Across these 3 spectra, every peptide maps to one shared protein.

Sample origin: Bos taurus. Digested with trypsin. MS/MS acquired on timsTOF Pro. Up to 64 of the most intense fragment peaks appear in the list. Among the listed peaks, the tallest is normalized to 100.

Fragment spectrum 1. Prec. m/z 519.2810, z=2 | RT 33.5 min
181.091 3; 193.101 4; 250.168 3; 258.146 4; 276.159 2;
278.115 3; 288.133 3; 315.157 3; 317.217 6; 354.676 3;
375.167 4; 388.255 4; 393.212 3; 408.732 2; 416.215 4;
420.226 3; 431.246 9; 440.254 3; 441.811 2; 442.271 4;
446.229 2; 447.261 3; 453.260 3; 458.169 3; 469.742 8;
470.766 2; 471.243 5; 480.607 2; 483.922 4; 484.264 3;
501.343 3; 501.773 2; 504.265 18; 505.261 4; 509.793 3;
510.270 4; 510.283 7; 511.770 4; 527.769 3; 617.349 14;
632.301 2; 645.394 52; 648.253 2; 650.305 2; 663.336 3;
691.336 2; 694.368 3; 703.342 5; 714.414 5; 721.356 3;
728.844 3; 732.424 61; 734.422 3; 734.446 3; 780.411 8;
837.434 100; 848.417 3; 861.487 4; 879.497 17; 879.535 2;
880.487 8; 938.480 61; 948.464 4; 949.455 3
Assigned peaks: 504.27 y4 | 617.35 y5 | 780.41 y6 | 837.43 y7 | 938.48 y8 | 469.74 y8^2 | 258.15 b3 | 510.27 prec-H2O^2 | 471.24 internal LDLE | 505.26 internal YLDL
Candidate: VTGYLDLEK (very strong)

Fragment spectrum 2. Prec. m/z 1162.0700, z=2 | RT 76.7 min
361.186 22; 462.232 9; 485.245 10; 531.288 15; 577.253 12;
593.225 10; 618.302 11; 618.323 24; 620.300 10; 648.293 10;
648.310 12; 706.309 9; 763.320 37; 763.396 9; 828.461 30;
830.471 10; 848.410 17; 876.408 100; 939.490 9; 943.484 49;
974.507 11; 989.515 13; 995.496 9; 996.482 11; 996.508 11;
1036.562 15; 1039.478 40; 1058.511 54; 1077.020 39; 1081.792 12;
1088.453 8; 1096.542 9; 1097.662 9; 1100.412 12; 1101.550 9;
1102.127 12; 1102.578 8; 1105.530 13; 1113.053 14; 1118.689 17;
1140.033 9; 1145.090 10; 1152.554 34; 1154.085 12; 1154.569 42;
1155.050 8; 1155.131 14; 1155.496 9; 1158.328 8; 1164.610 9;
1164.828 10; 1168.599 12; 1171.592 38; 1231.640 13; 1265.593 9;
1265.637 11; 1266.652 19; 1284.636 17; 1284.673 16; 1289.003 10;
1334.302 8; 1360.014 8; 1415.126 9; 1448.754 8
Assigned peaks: 361.19 y3 | 531.29 y5 | 618.32 y6 | 828.46 y8 | 943.48 y9 | 1058.51 y10 | 1171.59 y11 | 1284.67 y12 | 995.50 y18^2 | 1077.02 y19^2 | 462.23 b4 | 577.25 b5 | 648.29 b6 | 763.32 b7 | 876.41 b8 | 1039.48 b9 | 1152.55 b10 | 1265.64 b11 | 1154.57 y11-NH3 | 1266.65 y12-H2O | 620.30 a6 | 848.41 a8
Candidate: AVYQDADIYLLDDPLSAVDAR (very strong)

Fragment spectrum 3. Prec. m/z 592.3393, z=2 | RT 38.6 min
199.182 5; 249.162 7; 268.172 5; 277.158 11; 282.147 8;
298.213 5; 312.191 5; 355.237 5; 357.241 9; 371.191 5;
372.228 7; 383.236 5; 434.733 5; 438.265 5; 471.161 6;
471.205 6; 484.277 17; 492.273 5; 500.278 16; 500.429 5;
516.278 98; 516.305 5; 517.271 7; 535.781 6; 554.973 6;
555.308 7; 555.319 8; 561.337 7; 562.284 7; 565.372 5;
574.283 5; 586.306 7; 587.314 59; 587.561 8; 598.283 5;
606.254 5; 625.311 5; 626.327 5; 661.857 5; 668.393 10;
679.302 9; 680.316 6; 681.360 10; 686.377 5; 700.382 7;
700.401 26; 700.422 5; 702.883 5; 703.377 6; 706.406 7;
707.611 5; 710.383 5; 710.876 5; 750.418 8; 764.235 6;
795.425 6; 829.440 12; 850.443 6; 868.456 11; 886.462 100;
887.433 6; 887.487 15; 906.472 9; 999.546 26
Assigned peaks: 516.28 y5 | 587.31 y6 | 700.40 y7 | 829.44 y8 | 886.46 y9 | 999.55 y10 | 500.28 y10^2 | 298.21 b3 | 355.24 b4 | 484.28 b5 | 668.39 b7 | 868.46 y9-H2O | 434.73 y9-H2O^2 | 371.19 internal GELA
Candidate: ALLGELAPSQGK (very strong)

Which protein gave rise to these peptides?
ATP binding cassette subfamily C member 4 (LOC100847574, A0AAA9SMB4).

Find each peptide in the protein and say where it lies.
ALLGELAPSQGK (342-353), AVYQDADIYLLDDPLSAVDAR (433-453), VTGYLDLEK (894-902).

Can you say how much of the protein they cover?
42 of 1211 amino acid residues (3%).